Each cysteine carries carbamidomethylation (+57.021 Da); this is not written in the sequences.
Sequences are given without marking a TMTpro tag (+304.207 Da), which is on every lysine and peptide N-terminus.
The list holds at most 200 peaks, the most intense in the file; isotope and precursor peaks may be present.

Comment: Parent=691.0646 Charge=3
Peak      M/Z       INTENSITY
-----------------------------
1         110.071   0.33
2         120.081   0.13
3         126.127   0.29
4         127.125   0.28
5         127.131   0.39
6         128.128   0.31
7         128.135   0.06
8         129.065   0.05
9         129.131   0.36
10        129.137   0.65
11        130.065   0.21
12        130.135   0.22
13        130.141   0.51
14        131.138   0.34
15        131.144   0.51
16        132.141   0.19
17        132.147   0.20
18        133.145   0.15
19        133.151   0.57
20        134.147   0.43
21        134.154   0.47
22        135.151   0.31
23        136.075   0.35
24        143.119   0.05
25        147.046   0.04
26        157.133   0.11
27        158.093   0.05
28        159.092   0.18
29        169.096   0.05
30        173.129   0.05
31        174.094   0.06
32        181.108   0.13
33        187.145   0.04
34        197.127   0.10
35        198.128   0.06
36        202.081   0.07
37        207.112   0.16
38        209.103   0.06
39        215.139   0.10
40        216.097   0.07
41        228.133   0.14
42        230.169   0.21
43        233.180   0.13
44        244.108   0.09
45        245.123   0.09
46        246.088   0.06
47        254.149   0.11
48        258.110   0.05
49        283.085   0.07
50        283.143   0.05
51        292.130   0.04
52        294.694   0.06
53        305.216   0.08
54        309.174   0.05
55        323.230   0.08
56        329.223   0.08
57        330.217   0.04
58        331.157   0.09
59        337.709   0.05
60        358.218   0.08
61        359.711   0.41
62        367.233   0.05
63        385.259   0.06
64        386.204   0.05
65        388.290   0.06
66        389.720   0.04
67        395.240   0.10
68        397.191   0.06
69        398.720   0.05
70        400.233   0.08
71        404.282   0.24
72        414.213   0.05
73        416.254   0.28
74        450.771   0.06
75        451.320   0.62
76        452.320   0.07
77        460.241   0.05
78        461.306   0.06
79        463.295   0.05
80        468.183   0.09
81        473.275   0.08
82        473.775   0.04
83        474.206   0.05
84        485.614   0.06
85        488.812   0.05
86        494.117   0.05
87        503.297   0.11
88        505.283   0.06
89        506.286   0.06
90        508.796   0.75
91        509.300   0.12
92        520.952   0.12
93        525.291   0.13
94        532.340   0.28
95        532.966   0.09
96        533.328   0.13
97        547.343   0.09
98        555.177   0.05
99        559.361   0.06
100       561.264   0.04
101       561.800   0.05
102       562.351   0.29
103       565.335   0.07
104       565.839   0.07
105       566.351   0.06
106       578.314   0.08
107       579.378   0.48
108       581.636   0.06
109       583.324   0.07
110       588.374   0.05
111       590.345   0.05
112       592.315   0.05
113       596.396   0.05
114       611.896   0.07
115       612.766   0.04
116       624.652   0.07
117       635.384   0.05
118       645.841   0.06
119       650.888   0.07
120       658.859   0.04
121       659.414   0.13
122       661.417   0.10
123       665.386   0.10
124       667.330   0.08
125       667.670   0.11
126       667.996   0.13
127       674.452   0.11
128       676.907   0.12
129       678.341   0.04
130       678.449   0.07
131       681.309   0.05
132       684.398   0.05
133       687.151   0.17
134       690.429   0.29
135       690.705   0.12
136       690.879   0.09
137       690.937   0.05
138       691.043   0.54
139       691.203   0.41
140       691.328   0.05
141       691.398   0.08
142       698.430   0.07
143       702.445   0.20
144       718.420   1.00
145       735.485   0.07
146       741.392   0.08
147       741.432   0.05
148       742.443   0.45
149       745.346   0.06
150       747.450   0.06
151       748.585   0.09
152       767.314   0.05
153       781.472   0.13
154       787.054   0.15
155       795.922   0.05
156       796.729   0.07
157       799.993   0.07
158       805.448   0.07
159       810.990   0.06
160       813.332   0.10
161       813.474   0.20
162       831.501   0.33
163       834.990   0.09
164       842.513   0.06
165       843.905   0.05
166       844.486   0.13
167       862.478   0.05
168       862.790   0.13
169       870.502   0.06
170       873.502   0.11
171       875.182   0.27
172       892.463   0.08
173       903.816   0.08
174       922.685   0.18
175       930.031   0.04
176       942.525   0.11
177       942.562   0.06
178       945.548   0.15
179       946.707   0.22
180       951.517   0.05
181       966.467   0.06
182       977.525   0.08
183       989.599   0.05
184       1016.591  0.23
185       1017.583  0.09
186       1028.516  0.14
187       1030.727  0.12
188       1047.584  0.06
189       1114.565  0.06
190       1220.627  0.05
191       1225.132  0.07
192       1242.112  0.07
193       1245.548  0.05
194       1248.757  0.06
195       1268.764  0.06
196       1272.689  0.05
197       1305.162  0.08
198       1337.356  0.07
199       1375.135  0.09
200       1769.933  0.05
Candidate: VAGWINALEAYQK
ID confidence: 99%
Modifications: only the fixed ones
Formula: C84[13C]14H153N19[15N]4O25
Calculated mass: 2070.1759 Da
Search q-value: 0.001
Protein match: Cytosolic non-specific dipeptidase (CNDP2, Q96KP4)
Precursor neutral mass: 2070.172 Da
Specificity: one end was not made by the enzyme
Matched peaks:
126.127	tag reporter
127.125	tag reporter
127.131	tag reporter
128.128	tag reporter
128.135	tag reporter
129.131	tag reporter
129.137	tag reporter
130.135	tag reporter
130.141	tag reporter
131.138	tag reporter
131.144	tag reporter
132.141	tag reporter
132.147	tag reporter
133.145	tag reporter
133.151	tag reporter
134.147	tag reporter
134.154	tag reporter
135.151	tag reporter
136.075	imm(Y)
159.092	imm(W)
305.216	cleaved tag
404.282	b1
414.213	WIN internal
451.320	y1
452.320	y1 iso1
532.340	b3
562.351	y2-NH3
579.378	y2
690.429	a4
718.420	b4
742.443	y3
813.474	y4
831.501	b5
942.525	y5
945.548	b6
1016.591	b7

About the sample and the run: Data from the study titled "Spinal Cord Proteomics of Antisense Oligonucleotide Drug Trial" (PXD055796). Species sampled: Homo sapiens. Sample details: run type: fraction series; material: spinal cord tissue; extract: high-pH reversed-phase peptide fraction; fraction: 24. The proteins were cleaved with trypsin. Fragment spectra were generated by HCD and measured on Orbitrap Astral.